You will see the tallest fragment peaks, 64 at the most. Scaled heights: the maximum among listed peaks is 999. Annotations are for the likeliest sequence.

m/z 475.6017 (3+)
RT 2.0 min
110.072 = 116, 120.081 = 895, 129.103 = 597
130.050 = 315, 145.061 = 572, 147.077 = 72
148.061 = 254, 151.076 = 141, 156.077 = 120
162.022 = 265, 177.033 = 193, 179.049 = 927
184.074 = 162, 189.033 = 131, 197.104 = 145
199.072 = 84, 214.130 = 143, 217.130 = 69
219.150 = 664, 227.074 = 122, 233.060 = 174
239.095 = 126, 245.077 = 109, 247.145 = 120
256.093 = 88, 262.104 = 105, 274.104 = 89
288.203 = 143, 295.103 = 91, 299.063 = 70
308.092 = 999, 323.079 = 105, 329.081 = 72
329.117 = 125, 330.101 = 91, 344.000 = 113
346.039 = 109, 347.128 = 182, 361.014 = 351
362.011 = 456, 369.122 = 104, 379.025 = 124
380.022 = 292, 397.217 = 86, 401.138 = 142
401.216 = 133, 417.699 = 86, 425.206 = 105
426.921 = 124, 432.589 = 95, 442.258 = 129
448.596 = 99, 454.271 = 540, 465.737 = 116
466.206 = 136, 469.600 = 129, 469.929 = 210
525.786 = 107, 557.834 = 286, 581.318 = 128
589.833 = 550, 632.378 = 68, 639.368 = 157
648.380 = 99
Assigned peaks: 120.081 imm(F), 219.150 a2, 589.833 y9²⁺, 454.271 precursor-CH4SO³⁺, 130.050 y1-H2O, 557.834 y9-CH4SO²⁺, 148.061 y1, 469.929 precursor-NH3³⁺, 469.600 precursor-H2O³⁺, 581.318 y9-NH3²⁺, 247.145 b2, 245.077 y2-NH3, 525.786 y8²⁺, 262.104 y2, 397.217 y6²⁺, 632.378 b5
Best match: FVKKEKKM[Oxidation]KNE (confident)
Modifications: oxidation on M8; Elemental formula: C63H109N17O18S; Share of listed intensity explained: 33%; Cleavages seen: 5 of 10; Protein: UDP-glucuronosyltransferase (Ugt2b36, Q3UEP4); Location: 520-530; Organism: Mus musculus; Observed mass: 1423.783 Da

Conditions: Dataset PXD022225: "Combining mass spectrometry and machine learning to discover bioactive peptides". The origin of the sample is Mus musculus. Experimental condition: material: liver; strain: C57BL/KS; genotype: Lepr db/+; health: lean control; time: age 15 weeks. The peptides under study were measured in the absence of a protease digestion step. Fragmentation type: HCD.